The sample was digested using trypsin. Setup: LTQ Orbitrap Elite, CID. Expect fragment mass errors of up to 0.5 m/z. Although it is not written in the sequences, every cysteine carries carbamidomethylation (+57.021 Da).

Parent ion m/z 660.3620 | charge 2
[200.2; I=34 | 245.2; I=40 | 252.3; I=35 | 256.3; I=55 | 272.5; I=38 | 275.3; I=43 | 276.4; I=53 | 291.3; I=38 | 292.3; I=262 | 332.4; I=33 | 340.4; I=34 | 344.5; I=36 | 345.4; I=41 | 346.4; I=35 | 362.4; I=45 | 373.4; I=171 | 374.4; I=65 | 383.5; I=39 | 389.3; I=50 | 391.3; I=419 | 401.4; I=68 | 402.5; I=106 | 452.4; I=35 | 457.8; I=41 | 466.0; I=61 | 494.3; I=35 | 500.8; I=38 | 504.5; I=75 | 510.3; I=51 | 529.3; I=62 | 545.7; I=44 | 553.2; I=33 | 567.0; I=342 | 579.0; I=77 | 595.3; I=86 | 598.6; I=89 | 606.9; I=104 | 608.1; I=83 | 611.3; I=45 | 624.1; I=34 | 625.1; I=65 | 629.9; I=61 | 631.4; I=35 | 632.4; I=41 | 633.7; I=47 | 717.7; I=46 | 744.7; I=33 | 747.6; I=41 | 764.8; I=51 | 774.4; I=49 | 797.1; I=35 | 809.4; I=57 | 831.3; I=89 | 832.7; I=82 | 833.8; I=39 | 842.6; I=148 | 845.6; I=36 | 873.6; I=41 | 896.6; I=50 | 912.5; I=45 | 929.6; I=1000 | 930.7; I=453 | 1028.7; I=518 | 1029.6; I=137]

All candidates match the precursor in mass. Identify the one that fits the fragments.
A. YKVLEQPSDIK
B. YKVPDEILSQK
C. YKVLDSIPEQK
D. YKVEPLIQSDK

Answer: B, YKVPDEILSQK. b and y ion matches: 8 for A, 10 for B, 8 for C and 6 for D.

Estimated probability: 99%
Fragment matches: 292.3 b2 | 345.4 y3-NH3 | 362.4 y3 | 373.4 b3-H2O | 391.3 b3 | 832.7 y7 | 833.8 y7 13C | 845.6 b7 | 929.6 y8 | 930.7 y8 13C | 1028.7 y9 | 1029.6 y9 13C